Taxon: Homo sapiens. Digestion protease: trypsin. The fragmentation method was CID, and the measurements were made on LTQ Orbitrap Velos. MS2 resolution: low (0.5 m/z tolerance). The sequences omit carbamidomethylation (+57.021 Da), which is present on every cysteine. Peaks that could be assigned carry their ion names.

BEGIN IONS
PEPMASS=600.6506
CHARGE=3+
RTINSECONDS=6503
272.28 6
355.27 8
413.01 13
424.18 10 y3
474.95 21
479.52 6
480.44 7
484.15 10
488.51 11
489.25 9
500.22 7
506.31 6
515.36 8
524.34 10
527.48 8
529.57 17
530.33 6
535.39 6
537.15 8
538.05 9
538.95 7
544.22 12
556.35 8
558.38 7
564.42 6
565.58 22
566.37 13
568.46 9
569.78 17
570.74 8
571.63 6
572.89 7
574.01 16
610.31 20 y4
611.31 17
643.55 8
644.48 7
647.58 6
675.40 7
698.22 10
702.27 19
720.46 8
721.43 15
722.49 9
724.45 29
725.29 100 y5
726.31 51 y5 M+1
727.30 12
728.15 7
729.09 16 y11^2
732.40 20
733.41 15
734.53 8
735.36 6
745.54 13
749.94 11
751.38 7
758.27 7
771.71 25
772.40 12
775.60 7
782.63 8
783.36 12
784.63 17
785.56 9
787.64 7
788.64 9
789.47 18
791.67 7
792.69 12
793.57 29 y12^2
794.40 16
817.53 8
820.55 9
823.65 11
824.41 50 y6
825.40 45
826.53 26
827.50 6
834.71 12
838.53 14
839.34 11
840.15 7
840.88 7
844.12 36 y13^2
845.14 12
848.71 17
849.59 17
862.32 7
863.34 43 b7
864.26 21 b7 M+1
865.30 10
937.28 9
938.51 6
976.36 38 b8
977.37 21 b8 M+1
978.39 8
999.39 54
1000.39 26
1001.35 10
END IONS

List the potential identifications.
LTEK(+4.03)EEEIVDWWSK(+4.03) (0.99)

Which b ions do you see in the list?
b7 and b8.

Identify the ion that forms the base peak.
m/z: 725.29 | Ion: y5 | Description: the last 5 residues (DWWSK), charge 1+

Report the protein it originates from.
Myoferlin (MYOF, Q9NZM1), residues 1443 to 1456.